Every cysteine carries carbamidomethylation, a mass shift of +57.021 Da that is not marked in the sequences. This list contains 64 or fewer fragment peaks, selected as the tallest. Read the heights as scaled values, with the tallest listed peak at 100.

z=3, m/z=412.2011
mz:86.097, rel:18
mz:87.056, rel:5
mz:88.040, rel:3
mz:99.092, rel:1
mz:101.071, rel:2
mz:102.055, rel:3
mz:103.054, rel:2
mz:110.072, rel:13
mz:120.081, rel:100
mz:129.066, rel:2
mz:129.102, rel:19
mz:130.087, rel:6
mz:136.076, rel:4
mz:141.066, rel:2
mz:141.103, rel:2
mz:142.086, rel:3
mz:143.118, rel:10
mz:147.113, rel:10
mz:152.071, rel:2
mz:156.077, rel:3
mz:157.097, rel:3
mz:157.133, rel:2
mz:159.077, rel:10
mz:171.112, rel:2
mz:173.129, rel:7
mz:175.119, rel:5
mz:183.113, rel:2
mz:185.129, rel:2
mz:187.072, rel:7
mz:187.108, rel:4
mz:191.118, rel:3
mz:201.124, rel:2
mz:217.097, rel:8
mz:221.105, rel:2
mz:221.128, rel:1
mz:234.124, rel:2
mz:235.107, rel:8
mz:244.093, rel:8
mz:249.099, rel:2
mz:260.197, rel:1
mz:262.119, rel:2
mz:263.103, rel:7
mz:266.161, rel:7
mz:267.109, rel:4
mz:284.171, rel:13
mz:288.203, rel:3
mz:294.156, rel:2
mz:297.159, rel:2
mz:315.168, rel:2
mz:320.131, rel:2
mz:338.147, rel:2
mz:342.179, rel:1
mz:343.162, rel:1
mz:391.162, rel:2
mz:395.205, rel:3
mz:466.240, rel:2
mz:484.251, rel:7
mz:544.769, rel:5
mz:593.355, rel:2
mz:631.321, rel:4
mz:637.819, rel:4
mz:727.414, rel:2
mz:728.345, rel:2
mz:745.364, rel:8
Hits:
  FDAGVNFAEHK (confidence 99%)
Calculated mass: 1233.5778 Da
Precursor mass error: +2.9 ppm
Matched intensity: 70%
Protein match: ANK_REP_REGION domain-containing protein (CELE_T07C4.3, A0A8S4SL88)
Location: 349-359
Protein's organism: Caenorhabditis elegans
Measured neutral mass: 1233.581 Da
Marked peaks: y1 = 147.113; y2 = 284.171; y4 = 484.251; y5 = 631.321; y6 = 745.364; b2 = 263.103; b4 = 391.162; y1-H2O = 129.102; y1-NH3 = 130.087; y2-H2O = 266.161; y3-H2O = 395.205; y4-H2O = 466.240; a2 = 235.107; internal AG-CO = 101.071; internal AG = 129.066; internal GV = 157.097; internal DA-CO = 159.077; internal DA = 187.072; internal NF-CO = 234.124; internal DAG = 244.093; internal EH-H2O = 249.099; internal NF = 262.119; internal EH = 267.109; internal AEH = 338.147; internal AGVN = 342.179; internal DAGV = 343.162; Imm-N = 87.056; Imm-D = 88.040; Imm-E = 102.055; Imm-H = 110.072; Imm-F = 120.081

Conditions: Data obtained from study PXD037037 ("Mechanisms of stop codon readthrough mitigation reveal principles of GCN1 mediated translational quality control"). The study covers Caenorhabditis elegans and Homo sapiens. The protein sample was treated with trypsin for digestion. Instrument: Q Exactive HF; fragmentation: HCD.